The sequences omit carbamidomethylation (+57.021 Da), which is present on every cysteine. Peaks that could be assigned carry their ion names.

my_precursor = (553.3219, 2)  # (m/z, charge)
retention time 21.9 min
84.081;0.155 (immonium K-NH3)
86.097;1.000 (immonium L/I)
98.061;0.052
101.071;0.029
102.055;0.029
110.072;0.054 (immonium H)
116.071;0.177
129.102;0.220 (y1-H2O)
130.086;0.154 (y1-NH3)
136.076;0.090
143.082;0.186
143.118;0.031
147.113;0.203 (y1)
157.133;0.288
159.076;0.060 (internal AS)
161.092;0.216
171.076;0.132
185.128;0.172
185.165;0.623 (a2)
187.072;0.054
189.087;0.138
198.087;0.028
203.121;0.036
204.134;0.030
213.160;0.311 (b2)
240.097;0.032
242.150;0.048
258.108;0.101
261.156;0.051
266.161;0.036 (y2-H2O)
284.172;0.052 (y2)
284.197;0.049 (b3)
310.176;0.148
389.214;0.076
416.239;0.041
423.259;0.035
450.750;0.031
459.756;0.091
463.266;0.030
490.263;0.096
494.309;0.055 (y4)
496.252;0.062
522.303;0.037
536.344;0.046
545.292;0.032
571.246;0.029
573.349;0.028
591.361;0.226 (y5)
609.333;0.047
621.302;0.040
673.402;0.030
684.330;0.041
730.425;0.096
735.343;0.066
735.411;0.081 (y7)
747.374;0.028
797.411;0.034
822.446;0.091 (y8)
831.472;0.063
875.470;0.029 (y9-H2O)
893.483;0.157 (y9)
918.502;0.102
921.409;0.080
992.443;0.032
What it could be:
- LVASGSPPIHK	confident
Modifications: none | Protein's organism: Sparus aurata
Apparently also in the isolation window: STSTGHLIYK/2 at m/z 553.80, with b2 189.09, y2 310.18, y3 423.26, y4 536.34, b6 571.25, y5 673.40, b7 684.33, y6 730.43, b8 797.41, y7 831.47, y8 918.50

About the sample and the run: The sample under study is from Sparus aurata. Recorded for this sample: material: liver; trial: hypoxia; time: 48 h. Digestion protease: trypsin. Measured on Q Exactive.